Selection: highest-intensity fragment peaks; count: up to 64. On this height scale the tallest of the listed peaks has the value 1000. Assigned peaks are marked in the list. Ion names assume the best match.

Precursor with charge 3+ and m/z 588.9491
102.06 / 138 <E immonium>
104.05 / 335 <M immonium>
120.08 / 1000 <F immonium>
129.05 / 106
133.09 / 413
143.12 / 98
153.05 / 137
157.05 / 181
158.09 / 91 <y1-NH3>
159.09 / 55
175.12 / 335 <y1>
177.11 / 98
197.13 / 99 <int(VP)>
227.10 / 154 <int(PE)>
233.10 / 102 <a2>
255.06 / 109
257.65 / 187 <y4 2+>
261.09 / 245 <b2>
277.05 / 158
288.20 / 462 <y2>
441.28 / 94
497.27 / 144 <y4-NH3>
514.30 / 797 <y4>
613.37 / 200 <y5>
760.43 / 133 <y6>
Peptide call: MELQEENMFVPEIR [0.90]
Mods: none; Elemental formula: C76H121N19O25S2; Calculated monoisotopic mass: 1763.8222 Da; Mass error: +1.8 ppm; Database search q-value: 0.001; Protein match: Lipocalin 13 (Obp2a, A6JTA2); Position in protein: 155-168; Measured neutral mass: 1763.825 Da; Residues the ladder does not order: M1-E2, L3-M8, P11-E12

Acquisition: The origin of the sample is Rattus norvegicus. Conditions of this sample: method: nanoLC-MS/MS, data-dependent acquisition, label-free. Digested with trypsin.